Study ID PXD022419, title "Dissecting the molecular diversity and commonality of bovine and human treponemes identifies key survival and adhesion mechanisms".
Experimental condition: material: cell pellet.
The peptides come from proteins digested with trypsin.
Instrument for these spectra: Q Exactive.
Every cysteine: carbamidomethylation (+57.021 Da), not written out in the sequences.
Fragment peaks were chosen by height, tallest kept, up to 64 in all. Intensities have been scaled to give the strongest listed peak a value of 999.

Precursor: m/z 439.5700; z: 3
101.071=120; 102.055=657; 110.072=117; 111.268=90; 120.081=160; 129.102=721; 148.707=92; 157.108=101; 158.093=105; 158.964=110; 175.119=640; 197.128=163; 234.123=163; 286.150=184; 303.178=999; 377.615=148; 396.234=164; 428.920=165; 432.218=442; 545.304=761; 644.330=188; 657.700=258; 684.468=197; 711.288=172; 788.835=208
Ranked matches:
1. RKTEEQLEQR [99%]
Modifications: none | Bonds covered: 5 of 9 | From protein: RND family transporter (FUT82_07075, A0A0B7GWM8) | Residues: 410-419 | Observed mass: 1315.688 Da | Residues whose order the peaks leave open: R1-E5
Annotated peaks:
mz,ion
101.071,imm Q
102.055,imm E
157.108,y1-H2O
158.093,y1-NH3
175.119,y1
286.150,y2-NH3
303.178,y2
432.218,y3
545.304,y4
644.330,b5